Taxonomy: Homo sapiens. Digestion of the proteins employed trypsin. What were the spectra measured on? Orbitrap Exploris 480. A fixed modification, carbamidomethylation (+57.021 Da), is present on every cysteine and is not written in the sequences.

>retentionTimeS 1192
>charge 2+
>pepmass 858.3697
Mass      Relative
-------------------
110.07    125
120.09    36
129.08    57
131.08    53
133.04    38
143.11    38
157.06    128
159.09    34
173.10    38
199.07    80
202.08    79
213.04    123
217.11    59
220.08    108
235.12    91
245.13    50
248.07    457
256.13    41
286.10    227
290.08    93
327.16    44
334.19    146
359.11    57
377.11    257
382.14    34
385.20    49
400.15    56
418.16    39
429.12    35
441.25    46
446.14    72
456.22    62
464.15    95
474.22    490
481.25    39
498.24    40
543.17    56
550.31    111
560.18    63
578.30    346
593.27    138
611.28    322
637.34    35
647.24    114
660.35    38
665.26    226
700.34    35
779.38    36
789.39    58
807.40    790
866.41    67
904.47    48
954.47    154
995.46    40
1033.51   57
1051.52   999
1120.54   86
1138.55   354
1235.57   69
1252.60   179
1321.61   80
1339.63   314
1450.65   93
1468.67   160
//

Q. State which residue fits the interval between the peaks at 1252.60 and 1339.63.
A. For a gap of 87.03, the match is serine (S), with residue mass 87.03.

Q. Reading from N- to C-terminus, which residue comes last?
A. Glutamate [E].

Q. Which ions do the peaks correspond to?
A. y5+ 474.22 | y6+ 611.28 | y8+ 807.40 | y9+ 954.47 | y10+ 1051.52 | y11+ 1138.55 | y12+ 1252.60 | y13+ 1339.63 | y14+ 1468.67 | b2+ 248.07 | b3+ 377.11 | y6-H2O+ 593.27 | y8-H2O+ 789.39 | y10-H2O+ 1033.51 | y11-H2O+ 1120.54 | y12-NH3+ 1235.57 | y13-H2O+ 1321.61 | y14-H2O+ 1450.65 | b4-H2O+ 446.14 | a2+ 220.08 | internal SN 202.08 | internal HP 235.12 | internal PF 245.13 | internal PGT 256.13 | internal CE 290.08 | internal PGTA 327.16 | internal PVH 334.19 | internal PFPV 441.25 | imm H 110.07 | imm C(cam) 133.04

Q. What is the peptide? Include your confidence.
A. SCESNSPFPVHPGTAE
Conf.: secure
Close rivals: none close

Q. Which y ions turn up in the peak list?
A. y5, y6, y8, y9, y10, y11, y12, y13 and y14.

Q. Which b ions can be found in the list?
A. b2 and b3.

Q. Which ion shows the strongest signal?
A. At m/z 1051.52: y10+, corresponding to the last 10 residues (PFPVHPGTAE), charge 1+.

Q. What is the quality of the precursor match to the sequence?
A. The m/z should be 858.3701 in theory, so the error is -0.5 ppm.